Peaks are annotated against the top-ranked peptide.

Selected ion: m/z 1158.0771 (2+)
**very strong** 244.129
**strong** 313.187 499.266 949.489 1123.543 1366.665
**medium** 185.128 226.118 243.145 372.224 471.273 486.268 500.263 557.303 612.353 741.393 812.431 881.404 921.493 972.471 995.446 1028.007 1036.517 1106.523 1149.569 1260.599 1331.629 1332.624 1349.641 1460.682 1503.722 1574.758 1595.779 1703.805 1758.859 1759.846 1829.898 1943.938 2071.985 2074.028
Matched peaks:
244.129	y2 +PQ
372.224	y3 +K
486.268	y4 +N
557.303	y5 +A
1366.665	y11
1503.722	y12 +H
1574.758	y13 +A
1703.805	y14 +E
185.128	b2 +AL
313.187	b3 +Q
499.266	b4 +W
612.353	b5 +I
741.393	b6 +E
812.431	b7 +A
949.489	b8 +H
1595.779	b13
1758.859	b14 +Y
1829.898	b15 +A
1943.938	b16 +N
972.471	b16(2+)
1036.517	b17(2+) +K
226.118	y2-H2O
1349.641	y11-NH3
1028.007	b17-NH3(2+)
471.273	a4
921.493	a8
1149.569	p-NH3(2+)
243.145	int. NK
Call: ALQWIEAHPYKEEYANKPQ - secure, 99%
Modifications: none; Theoretical neutral mass: 2314.1382 Da; Intensity explained: 77%; Cleavages seen: 12 of 18; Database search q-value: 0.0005; Stretches of unproven order: A1-L2, P9-E13, P18-Q19

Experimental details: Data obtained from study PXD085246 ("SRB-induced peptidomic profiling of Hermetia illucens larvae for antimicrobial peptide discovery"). The origin of the sample is Hermetia illucens. Experimental condition: material: whole larvae; time: fifth-instar larvae, 24 h after challenge; treatment: untreated control; extract: 8 M urea lysate, ultrafiltration filtrate (peptides). The spectra come from peptides that were not subjected to protease digestion. Setup: Q Exactive HF-X, HCD.